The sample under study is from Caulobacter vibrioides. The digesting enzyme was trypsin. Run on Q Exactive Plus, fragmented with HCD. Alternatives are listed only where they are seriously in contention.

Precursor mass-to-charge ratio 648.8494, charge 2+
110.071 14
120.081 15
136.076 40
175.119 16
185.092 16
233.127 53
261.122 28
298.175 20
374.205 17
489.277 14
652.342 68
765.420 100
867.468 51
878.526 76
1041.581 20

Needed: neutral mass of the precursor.
It is 1295.684 Da, since (m/z − 1.00728) × 2 gives that value.

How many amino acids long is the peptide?
The peptide has 11 residues.

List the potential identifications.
{"TGPYLLYQSVR": 0.99}

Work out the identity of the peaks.
136.076 (imm(Y)), 175.119 (y1), 233.127 (internal PY-CO), 261.122 (internal PY), 374.205 (y6-H2O(2+)), 489.277 (y4), 652.342 (y5), 765.420 (y6), 878.526 (y7), 1041.581 (y8)

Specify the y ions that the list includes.
y1, y4, y5, y6, y7 and y8.

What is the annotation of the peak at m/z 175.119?
Ion: y1. m/z: 175.119. Corresponds to the last residue (R), charge 1+.

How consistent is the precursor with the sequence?
We calculate m/z 648.8510, so the error is -2.4 ppm.

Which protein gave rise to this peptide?
Arginine--tRNA ligase (argS, B8H4W0), residues 481 to 491.